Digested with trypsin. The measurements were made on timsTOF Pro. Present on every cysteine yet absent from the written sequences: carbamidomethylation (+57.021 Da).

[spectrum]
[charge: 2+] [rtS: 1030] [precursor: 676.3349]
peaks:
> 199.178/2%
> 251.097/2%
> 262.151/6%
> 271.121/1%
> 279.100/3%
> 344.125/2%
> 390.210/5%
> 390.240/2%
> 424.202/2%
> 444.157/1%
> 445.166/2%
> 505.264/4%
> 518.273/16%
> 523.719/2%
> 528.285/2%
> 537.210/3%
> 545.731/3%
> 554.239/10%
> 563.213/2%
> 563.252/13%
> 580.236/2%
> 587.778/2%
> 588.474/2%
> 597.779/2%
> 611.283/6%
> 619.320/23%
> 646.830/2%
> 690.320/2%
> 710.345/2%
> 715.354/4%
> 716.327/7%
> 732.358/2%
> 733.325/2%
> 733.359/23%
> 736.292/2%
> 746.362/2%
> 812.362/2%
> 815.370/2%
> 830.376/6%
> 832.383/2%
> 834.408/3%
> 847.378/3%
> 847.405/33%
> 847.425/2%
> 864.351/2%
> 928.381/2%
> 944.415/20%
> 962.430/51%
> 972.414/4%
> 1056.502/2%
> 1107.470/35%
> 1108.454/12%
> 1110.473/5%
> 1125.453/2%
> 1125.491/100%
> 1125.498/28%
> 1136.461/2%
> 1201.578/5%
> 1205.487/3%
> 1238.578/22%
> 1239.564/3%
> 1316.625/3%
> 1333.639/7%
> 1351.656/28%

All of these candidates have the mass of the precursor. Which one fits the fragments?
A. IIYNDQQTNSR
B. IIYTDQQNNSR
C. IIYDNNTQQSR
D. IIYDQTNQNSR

C; IIYDNNTQQSR. The matched b and y ions number 8 for A, 7 for B, 14 for C and 9 for D.

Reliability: 99%
Peak labels:
199.178: a2
262.151: y2
279.100: internal YD
390.210: y3
390.240: b3
424.202: y7++
445.166: internal DNNT
505.264: b4
518.273: y4
554.239: y9-H2O++
563.252: y9++
611.283: y10-NH3++
619.320: b5
715.354: b6-H2O
716.327: b6-NH3
733.359: b6
830.376: y7-NH3
834.408: b7
847.405: y7
944.415: y8-H2O
962.430: y8
1107.470: y9-H2O
1108.454: y9-NH3
1125.491: y9
1238.578: y10
1351.656: prec